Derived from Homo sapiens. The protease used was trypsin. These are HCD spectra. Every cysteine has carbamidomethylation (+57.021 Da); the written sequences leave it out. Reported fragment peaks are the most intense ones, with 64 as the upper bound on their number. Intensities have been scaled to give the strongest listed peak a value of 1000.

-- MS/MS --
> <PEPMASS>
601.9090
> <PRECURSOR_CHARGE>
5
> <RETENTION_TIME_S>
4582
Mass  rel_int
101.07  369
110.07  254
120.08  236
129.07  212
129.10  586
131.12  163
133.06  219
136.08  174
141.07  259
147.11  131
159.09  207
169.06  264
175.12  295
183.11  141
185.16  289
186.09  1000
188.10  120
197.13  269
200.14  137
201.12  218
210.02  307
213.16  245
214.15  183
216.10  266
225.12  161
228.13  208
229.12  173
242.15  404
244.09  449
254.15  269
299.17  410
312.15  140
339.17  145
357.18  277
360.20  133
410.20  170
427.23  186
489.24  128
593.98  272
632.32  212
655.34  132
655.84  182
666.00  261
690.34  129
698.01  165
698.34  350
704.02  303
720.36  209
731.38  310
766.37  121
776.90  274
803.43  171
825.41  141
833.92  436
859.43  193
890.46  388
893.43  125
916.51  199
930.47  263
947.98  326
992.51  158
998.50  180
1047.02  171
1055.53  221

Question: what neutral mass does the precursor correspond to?
Result 3004.509 Da; calc: (m/z − 1.00728) × 5.

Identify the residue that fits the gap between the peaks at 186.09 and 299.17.
Delta = 113.08; match: leucine or isoleucine (L/I) (residue mass 113.08).

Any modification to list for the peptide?
No modification to report.

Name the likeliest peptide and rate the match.
ANLQIDQINTDLNLERSHAQKNENAR (99%)

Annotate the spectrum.
mz,ion
186.09,b2
244.09,internal-DQ
833.92,y14^2
299.17,b3
242.15,internal-LQ
890.46,y15^2
101.07,immonium Q
947.98,y16^2
731.38,y6
704.02,y18^3
175.12,y1
357.18,internal-QID
776.90,y13^2
593.98,y15^3
216.10,internal-NT
169.06,b2-NH3
930.47,y8
666.00,y17^3
110.07,immonium H
1055.53,y18^2
201.12,internal-ID-CO
632.32,y16^3
720.36,y12^2
228.13,internal-NL
859.43,y7
427.23,b4
214.15,internal-LQ-CO
655.84,y11^2
998.50,y17^2
229.12,internal-ID
1047.02,y18-NH3^2
410.20,b4-NH3
992.51,b9-H2O
825.41,y14-NH3^2
200.14,internal-NL-CO
360.20,y3
655.34,b6
489.24,y4
766.37,b7-NH3
188.10,internal-NT-CO

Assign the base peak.
The peak at m/z 186.09 belongs to b2, i.e. the first 2 residues (AN), charge 1+.

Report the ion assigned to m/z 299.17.
The peak at m/z 299.17 is b3: the first 3 residues (ANL), charge 1+.

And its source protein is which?
Myosin-9 (MYH9, P35579), residues 1755 to 1780.